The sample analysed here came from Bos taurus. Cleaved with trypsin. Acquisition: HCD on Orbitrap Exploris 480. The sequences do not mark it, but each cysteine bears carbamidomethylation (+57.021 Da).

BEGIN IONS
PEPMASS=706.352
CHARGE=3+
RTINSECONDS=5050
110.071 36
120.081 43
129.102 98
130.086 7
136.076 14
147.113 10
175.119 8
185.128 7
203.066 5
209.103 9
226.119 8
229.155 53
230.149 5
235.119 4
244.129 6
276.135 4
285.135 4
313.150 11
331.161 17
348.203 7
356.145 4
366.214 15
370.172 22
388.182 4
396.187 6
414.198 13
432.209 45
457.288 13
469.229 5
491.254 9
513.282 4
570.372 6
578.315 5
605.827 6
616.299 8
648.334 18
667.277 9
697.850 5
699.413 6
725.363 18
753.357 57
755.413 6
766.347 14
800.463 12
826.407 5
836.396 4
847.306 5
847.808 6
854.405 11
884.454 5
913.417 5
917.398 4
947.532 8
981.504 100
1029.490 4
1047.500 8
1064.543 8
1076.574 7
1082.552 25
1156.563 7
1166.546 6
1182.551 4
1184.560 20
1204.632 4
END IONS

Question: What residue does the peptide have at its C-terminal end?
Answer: K = lysine.

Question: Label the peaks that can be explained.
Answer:
147.113,y1 +K
457.288,y4 +PGR
570.372,y5 +L
699.413,y6 +E
800.463,y7 +T
947.532,y8 +F
1076.574,y9 +E
1204.632,y10 +Q
209.103,b2 +AH
667.277,b6
766.347,b7 +V
913.417,b8 +F
129.102,y1-18
130.086,y1-17
110.071,immonium H
120.081,immonium F

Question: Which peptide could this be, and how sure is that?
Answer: AHQSDQVFQEFTELPGRK
Assignment confidence: high
Lower-ranked matches: none found

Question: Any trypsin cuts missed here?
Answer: The missed-cleavage count is 1, with no cut after R17.

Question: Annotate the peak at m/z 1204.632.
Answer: That peak, m/z 1204.632, is y10: the last 10 residues (QEFTELPGRK), charge 1+.

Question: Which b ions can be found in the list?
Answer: b2, b6, b7 and b8.

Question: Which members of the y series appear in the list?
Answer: y1, y4, y5, y6, y7, y8, y9 and y10.